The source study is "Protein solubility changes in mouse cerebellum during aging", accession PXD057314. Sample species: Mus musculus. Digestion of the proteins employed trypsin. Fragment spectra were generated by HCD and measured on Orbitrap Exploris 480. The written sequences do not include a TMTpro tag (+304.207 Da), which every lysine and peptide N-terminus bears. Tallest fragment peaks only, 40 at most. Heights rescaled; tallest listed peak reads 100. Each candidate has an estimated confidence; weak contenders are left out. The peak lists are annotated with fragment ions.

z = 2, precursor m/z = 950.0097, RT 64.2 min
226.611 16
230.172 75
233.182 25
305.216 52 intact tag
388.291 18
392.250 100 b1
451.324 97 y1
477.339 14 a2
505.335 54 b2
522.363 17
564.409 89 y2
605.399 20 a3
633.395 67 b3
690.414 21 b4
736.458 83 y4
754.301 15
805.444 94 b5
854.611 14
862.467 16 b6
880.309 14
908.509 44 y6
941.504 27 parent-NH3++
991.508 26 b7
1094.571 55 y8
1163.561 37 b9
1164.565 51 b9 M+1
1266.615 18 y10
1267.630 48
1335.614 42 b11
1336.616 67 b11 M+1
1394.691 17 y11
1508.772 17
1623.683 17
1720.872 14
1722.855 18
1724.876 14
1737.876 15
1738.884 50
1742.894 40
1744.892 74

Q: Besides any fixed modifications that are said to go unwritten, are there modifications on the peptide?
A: No, there is none to report.

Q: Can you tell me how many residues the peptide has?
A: A total of 13 residues.

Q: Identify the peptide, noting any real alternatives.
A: SIQGDGEGDGDLK
Confidence: 99%